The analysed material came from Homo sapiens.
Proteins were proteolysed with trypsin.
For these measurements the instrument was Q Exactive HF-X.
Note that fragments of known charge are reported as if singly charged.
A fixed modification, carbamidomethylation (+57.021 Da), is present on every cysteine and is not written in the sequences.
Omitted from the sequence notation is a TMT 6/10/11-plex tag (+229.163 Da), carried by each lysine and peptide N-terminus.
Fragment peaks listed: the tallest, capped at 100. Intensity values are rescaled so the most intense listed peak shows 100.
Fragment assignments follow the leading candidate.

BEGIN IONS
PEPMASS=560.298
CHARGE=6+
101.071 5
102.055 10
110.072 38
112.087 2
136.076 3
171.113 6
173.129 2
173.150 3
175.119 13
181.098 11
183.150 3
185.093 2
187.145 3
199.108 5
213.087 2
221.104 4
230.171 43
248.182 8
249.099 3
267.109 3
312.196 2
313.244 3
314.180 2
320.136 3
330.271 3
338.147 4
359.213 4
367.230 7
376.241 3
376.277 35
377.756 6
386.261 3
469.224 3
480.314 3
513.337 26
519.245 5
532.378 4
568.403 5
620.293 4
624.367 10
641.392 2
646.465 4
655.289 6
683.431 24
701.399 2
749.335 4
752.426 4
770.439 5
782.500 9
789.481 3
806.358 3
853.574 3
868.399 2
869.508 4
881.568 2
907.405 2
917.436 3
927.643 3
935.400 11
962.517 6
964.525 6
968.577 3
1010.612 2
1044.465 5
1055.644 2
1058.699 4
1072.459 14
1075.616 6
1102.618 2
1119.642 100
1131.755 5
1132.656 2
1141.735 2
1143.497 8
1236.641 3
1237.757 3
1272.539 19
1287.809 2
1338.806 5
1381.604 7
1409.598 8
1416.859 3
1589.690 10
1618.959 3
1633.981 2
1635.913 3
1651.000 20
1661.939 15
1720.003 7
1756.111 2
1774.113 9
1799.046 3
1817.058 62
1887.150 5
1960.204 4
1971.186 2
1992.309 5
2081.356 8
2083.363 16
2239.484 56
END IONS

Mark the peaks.
y1 +K (376.277), y2 +H (513.337), y3 +Q (641.392), y4 +E (770.439), y5 +V (869.508), y6 +V (968.577), y10 (1651.000), b1 +E (359.213), b2 +C (519.245), b3 +T (620.293), b4 +E (749.335), b5 +G (806.358), b6 +E (935.400), b7 +H (1072.459), b8 +A (1143.497), b9 +E (1272.539), b10 +H (1409.598), y3-NH3 (624.367), y4-H2O (752.426), y10-NH3 (1633.981), b12-H2O (1589.690), a6 (907.405), a7 (1044.465), a10 (1381.604), int. EHA-H2O (320.136), int. EHA (338.147), int. PLK (568.403), int. PLKD (683.431), int. PLKDV (782.500), int. PLKDVV (881.568), Imm-Q (101.071), Imm-E (102.055), Imm-H (110.072), whole tag (230.171)

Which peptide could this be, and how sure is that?
ECTEGEHAEHPTVPLKDVVEQHK
Chance of being right: 99%

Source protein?
Tripartite motif-containing protein 2 (TRIM2, Q9C040), residues 140 to 162.

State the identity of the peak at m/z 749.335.
Peak m/z 749.335 -> b4: the first 4 residues (ECTE), charge 1+.